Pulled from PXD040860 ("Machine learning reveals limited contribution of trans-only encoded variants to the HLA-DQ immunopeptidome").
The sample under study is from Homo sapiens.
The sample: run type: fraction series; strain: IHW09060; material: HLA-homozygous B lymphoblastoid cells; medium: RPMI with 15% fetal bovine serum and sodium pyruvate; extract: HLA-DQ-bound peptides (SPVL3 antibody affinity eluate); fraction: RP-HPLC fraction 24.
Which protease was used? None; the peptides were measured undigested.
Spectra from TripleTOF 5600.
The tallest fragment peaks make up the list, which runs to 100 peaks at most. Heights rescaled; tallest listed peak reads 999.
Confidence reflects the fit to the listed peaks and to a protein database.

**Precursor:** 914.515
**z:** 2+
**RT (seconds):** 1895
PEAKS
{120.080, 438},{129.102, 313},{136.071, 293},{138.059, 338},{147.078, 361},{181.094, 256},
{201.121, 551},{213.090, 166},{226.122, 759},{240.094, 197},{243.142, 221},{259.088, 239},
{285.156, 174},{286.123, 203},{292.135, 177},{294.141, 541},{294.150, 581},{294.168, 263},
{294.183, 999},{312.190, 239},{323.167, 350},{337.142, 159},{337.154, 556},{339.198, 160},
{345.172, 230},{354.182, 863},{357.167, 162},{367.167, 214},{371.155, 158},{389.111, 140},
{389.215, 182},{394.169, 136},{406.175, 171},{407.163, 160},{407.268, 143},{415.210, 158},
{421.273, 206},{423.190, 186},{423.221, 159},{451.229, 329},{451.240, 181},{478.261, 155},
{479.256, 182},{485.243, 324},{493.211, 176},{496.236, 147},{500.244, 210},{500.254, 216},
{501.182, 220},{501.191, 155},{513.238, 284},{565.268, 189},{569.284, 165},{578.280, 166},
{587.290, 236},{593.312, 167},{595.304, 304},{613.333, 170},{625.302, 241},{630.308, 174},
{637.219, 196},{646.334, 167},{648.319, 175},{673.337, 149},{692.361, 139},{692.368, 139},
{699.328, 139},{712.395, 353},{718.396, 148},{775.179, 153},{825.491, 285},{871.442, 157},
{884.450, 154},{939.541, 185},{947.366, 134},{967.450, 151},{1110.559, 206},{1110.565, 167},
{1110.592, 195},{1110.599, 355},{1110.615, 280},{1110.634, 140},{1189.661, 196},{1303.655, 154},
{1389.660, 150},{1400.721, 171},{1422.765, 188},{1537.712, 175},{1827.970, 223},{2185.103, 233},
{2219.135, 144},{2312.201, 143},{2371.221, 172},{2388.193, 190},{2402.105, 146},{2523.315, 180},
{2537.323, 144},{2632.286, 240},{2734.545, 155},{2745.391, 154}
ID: AENGKLVINGNPITIFQ (0.99)
Explained intensity: 16% | Protein's organism: Homo sapiens | Measured neutral mass: 1827.015 Da
Peak identities:
120.080	immonium F
147.078	y1
294.141	y2
389.215	y3-H2O
500.244	b5
595.304	b6-H2O
613.333	b6
712.395	b7
718.396	y6
825.491	b8
871.442	y8-H2O
939.541	b9
1110.592	b11
1189.661	b12-H2O
1303.655	b13-NH3